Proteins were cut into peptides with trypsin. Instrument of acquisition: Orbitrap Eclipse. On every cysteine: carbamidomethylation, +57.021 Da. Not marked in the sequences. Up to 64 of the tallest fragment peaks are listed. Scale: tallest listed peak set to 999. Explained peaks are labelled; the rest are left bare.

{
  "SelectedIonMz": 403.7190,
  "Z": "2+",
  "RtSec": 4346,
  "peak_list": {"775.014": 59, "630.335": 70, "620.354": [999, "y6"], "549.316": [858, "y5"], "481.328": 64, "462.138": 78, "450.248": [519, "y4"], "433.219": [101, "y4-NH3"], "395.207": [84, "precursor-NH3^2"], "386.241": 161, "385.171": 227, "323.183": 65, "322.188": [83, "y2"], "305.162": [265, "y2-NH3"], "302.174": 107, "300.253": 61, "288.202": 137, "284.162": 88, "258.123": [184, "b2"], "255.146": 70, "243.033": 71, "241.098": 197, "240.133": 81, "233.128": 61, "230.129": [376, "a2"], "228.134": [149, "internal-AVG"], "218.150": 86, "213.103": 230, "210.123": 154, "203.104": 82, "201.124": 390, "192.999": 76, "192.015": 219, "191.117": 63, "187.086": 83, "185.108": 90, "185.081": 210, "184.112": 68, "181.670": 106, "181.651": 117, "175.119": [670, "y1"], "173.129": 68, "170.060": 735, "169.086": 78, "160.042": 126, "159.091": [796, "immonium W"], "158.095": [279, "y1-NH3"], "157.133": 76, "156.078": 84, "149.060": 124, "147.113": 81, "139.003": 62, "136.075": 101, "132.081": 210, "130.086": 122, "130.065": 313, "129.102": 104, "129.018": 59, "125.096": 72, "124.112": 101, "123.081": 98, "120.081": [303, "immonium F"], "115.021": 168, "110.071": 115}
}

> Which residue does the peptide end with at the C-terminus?
Arginine, written R.

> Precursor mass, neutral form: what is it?
The expression (m/z − 1.00728) × 2 evaluates to 805.423 Da.

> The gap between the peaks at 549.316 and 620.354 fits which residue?
The distance between the peaks is 71.038, which fits the residue mass of alanine (A), 71.037.

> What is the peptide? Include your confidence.
  WAVGAFR (99%)

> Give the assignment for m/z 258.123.
The identity of the m/z 258.123 peak is b2: the first 2 residues (WA), charge 1+.

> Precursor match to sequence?
The deviation from the calculated m/z of 403.7190 is -0.1 ppm.